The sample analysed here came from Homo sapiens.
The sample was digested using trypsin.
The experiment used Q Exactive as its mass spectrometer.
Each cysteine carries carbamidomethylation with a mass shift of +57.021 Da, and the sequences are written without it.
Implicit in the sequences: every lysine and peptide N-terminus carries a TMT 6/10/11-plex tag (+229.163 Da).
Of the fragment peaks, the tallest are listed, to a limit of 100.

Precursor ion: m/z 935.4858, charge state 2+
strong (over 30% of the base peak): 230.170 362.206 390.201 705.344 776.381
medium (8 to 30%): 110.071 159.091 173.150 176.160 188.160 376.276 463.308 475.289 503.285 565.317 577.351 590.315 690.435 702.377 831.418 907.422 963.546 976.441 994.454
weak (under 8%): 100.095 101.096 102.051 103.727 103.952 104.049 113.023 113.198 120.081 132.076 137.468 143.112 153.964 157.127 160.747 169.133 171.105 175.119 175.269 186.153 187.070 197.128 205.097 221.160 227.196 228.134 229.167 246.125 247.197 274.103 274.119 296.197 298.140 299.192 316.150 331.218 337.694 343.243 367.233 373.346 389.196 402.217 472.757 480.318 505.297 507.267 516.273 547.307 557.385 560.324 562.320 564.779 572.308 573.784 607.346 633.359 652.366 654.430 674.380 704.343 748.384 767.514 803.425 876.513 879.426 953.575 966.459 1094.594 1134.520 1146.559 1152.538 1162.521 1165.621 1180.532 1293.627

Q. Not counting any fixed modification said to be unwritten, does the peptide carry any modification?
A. Negative.

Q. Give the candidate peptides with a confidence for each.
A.
1. CISDAMSWLNSK	99%

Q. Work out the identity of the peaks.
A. y1 (376.276); y2 (463.308); y3 (577.351); y4 (690.435); y5 (876.513); y6 (963.546); y7 (1094.594); y8 (1165.621); b1 (390.201); b2 (503.285); b3 (590.315); b4 (705.344); b5 (776.381); b6 (907.422); b7 (994.454); b8 (1180.532); b9 (1293.627); y3-NH3 (560.324); b3-H2O (572.308); b7-H2O (976.441); b8-H2O (1162.521); a1 (362.206); a2 (475.289); a3 (562.320); a5 (748.384); a6 (879.426); a7 (966.459); a8 (1152.538); int(DA) (187.070); int(LN) (228.134); int(SW-CO) (246.125); int(SDA) (274.103); int(SW) (274.119); int(ISD-H2O) (298.140); int(ISD) (316.150); imm(W) (159.091); intact tag (230.170)

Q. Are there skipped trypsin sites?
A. Zero.

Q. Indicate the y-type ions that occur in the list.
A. y1, y2, y3, y4, y5, y6, y7 and y8.

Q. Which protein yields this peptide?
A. Heat shock 70 kDa protein 4L (HSPA4L, O95757), residues 740 to 751.

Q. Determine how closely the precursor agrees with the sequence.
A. By calculation the m/z is 935.4838, which means an error of +2.1 ppm.